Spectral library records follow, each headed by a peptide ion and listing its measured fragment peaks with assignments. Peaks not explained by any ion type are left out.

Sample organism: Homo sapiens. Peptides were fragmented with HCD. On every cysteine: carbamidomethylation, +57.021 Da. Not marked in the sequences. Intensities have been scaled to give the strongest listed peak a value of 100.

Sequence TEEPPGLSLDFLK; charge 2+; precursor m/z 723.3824
pico 120.081 intens. 6 "imm(F)"
pico 129.103 intens. 6 "y1-H2O"
pico 130.086 intens. 5 "y1-NH3"
pico 147.113 intens. 11 "y1"
pico 155.082 intens. 6 "PG internal"
pico 173.129 intens. 2 "LS-CO internal"
pico 199.108 intens. 4 "EP-CO internal"
pico 201.124 intens. 2 "LS internal"
pico 203.103 intens. 42 "a2"
pico 209.093 intens. 6 "EP-H2O internal"
pico 213.087 intens. 4 "b2-H2O"
pico 227.103 intens. 5 "EP internal"
pico 231.098 intens. 49 "b2"
pico 241.082 intens. 2 "EE-H2O internal"
pico 259.093 intens. 4 "EE internal"
pico 260.197 intens. 5 "y2"
pico 268.166 intens. 4 "PGL internal"
pico 316.152 intens. 3 "SLD internal"
pico 342.132 intens. 3 "b3-H2O"
pico 360.140 intens. 8 "b3"
pico 365.219 intens. 6 "PPGL internal"
pico 407.266 intens. 12 "y3"
pico 452.250 intens. 1 "PPGLS internal"
pico 463.220 intens. 3 "SLDF internal"
pico 495.288 intens. 33 "y9 2+"
pico 522.293 intens. 7 "y4"
pico 543.815 intens. 100 "y10 2+"
pico 583.311 intens. 7 "PGLSLD internal"
pico 635.381 intens. 5 "y5"
pico 835.495 intens. 5 "y7"
pico 892.514 intens. 20 "y8"
pico 971.560 intens. 3 "y9-H2O"
pico 989.568 intens. 53 "y9"
pico 1068.609 intens. 4 "y10-H2O"
pico 1069.596 intens. 2 "y10-NH3"
pico 1086.621 intens. 49 "y10"
pico 1197.655 intens. 6 "y11-H2O"
pico 1215.667 intens. 6 "y11"
Conf.: 99%

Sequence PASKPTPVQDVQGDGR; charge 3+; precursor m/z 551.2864
pico 101.072 intens. 22 "imm(Q)"
pico 141.103 intens. 39 "a2"
pico 159.077 intens. 10 "AS internal"
pico 169.097 intens. 29 "b2"
pico 169.134 intens. 22 "PV-CO internal"
pico 171.113 intens. 16 "PT-CO internal"
pico 175.120 intens. 16 "y1"
pico 197.129 intens. 14 "PV internal"
pico 199.108 intens. 12 "PT internal"
pico 216.134 intens. 14 "SK internal"
pico 232.141 intens. 100 "y2"
pico 244.094 intens. 11 "QD internal"
pico 256.129 intens. 13 "b3"
pico 257.623 intens. 8 "y5-H2O 2+"
pico 258.115 intens. 9 "y5-NH3 2+"
pico 331.187 intens. 14 "b7-H2O 2+"
pico 340.193 intens. 8 "b7 2+"
pico 347.166 intens. 18 "y3"
pico 367.202 intens. 11 "b4-NH3"
pico 380.723 intens. 19 "b8-H2O 2+"
pico 384.226 intens. 16 "b4"
pico 389.727 intens. 17 "b8 2+"
pico 404.189 intens. 68 "y4"
pico 428.700 intens. 12 "y8-H2O 2+"
pico 440.214 intens. 9 "PVQD internal"
pico 445.243 intens. 10 "b9-NH3 2+"
pico 453.757 intens. 16 "b9 2+"
pico 502.760 intens. 12 "b10-NH3 2+"
pico 511.271 intens. 71 "b10 2+"
pico 514.239 intens. 8 "y5-H2O"
pico 515.221 intens. 19 "y5-NH3"
pico 532.248 intens. 75 "y5"
pico 535.768 intens. 15 "y10 2+"
pico 564.314 intens. 10 "b6-H2O"
pico 582.326 intens. 17 "b6"
pico 631.315 intens. 50 "y6"
pico 742.386 intens. 11 "y14 2+"
pico 746.345 intens. 55 "y7"
pico 777.899 intens. 10 "y15 2+"
pico 778.443 intens. 18 "b8"
pico 857.371 intens. 25 "y8-NH3"
pico 874.402 intens. 35 "y8"
pico 1021.531 intens. 12 "b10"
pico 1070.521 intens. 10 "y10"
Conf.: 99%

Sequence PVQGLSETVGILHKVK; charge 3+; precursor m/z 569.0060
pico 110.072 intens. 36 "imm(H)"
pico 129.103 intens. 39 "y1-H2O"
pico 130.087 intens. 12 "y1-NH3"
pico 147.113 intens. 21 "y1"
pico 169.134 intens. 100 "a2"
pico 197.129 intens. 36 "b2"
pico 246.182 intens. 5 "y2"
pico 299.172 intens. 15 "QGL internal"
pico 325.189 intens. 28 "b3"
pico 374.277 intens. 12 "y3"
pico 382.210 intens. 12 "b4"
pico 421.257 intens. 12 "GILH internal"
pico 478.317 intens. 5 "LHKV internal"
pico 511.334 intens. 15 "y4"
pico 624.421 intens. 13 "y5"
pico 737.512 intens. 5 "y6"
pico 745.939 intens. 6 "y14-H2O 2+"
pico 746.438 intens. 15 "y14-NH3 2+"
pico 794.409 intens. 7 "b8-H2O"
pico 794.530 intens. 26 "y7"
Conf.: 99%

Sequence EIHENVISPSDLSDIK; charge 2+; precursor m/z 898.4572
pico 110.071 intens. 30 "imm(H)"
pico 129.102 intens. 13 "y1-H2O"
pico 130.086 intens. 10 "y1-NH3"
pico 147.113 intens. 22 "y1"
pico 201.122 intens. 5 "IS internal"
pico 215.139 intens. 4 "a2"
pico 249.098 intens. 5 "HE-H2O internal"
pico 260.197 intens. 44 "y2"
pico 267.109 intens. 24 "HE internal"
pico 300.119 intens. 10 "PSD internal"
pico 362.182 intens. 33 "b3-H2O"
pico 375.225 intens. 4 "y3"
pico 380.193 intens. 64 "b3"
pico 381.155 intens. 8 "HEN internal"
pico 387.149 intens. 5 "SPSD internal"
pico 462.254 intens. 18 "y4"
pico 480.220 intens. 16 "HENV internal"
pico 491.225 intens. 16 "b4-H2O"
pico 509.235 intens. 36 "b4"
pico 575.341 intens. 34 "y5"
pico 605.267 intens. 27 "b5-H2O"
pico 606.259 intens. 13 "b5-NH3"
pico 615.260 intens. 24 "PSDLSD internal"
pico 623.277 intens. 38 "b5"
pico 694.351 intens. 18 "a6"
pico 704.336 intens. 36 "b6-H2O"
pico 722.346 intens. 66 "b6"
pico 768.881 intens. 5 "y14-NH3 2+"
pico 777.392 intens. 65 "y7"
pico 817.419 intens. 14 "b7-H2O"
pico 835.430 intens. 33 "b7"
pico 874.453 intens. 56 "y8"
pico 889.454 intens. 25 "precursor-H2O 2+"
pico 889.950 intens. 43 "precursor-NH3 2+"
pico 904.451 intens. 15 "b8-H2O"
pico 922.466 intens. 21 "b8"
pico 943.476 intens. 5 "y9-H2O"
pico 961.480 intens. 100 "y9"
pico 1074.565 intens. 79 "y10"
pico 1173.637 intens. 21 "y11"
pico 1221.573 intens. 5 "b11"
pico 1222.576 intens. 6 "b11 isotope"
pico 1287.677 intens. 40 "y12"
pico 1416.732 intens. 20 "y13"
pico 1536.706 intens. 6 "b14"
Conf.: 99%